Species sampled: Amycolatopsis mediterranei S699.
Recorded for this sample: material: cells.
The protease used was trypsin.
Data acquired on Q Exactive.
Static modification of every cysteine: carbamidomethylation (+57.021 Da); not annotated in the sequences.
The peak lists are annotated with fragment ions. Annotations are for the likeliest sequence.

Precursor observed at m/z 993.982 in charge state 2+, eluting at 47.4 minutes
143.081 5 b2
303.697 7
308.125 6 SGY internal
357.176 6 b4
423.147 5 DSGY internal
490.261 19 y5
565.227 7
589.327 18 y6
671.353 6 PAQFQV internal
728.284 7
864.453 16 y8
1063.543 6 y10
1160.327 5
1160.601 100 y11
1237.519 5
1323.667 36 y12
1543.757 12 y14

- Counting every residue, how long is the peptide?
  Length: 19 residues.

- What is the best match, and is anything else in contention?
  AAVDSGYYPAQFQVGQTGK - 99%

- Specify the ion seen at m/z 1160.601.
  m/z 1160.601 corresponds to y11, i.e. the last 11 residues (PAQFQVGQTGK), charge 1+.

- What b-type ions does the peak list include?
  b2 and b4.

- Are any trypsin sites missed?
  Count: 0.

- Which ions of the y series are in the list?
  y5, y6, y8, y10, y11, y12 and y14.